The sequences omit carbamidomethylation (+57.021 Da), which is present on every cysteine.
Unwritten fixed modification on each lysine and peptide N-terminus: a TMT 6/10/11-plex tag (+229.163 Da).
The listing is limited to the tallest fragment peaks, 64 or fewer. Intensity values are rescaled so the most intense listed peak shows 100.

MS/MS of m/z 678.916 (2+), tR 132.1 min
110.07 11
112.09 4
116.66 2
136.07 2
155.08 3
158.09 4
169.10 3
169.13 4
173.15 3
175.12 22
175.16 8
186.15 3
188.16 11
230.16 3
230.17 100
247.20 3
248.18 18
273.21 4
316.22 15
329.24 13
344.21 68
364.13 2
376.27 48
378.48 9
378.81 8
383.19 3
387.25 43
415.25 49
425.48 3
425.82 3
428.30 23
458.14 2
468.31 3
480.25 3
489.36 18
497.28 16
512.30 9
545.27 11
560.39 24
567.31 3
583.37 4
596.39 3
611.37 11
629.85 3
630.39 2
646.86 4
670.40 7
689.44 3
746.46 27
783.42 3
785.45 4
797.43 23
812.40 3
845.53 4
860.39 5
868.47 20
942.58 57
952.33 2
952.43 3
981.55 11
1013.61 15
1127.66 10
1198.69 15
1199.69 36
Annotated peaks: intact tag = 230.17, b1 = 344.21, y7 = 942.58, b2 = 415.25, y1 = 376.27, a2 = 387.25, y5 = 746.46, y3 = 560.39, b6 = 797.43, b7 = 868.47, y2 = 489.36, y8 = 1013.61, a1 = 316.22, b8 = 981.55, b4 = 611.37, b3 = 512.30, p-NH3 2+ = 670.40, a4 = 583.37, y6 = 845.53, internal-AP = 169.10, y4 = 689.44, internal-PVGE = 383.19, internal-PVGEAL = 567.31
Candidate: NAPVGEALK
Match confidence: almost certain
Mods: only the fixed ones; Matched intensity: 66%; Cleavages seen: 8 of 8; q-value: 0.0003

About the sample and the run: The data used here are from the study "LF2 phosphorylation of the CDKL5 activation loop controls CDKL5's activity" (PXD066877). The sample was obtained from Chlamydomonas reinhardtii. The sample: method: TMT 6-plex, Q Exactive Plus. Enzyme: trypsin. Method used for fragmentation: HCD.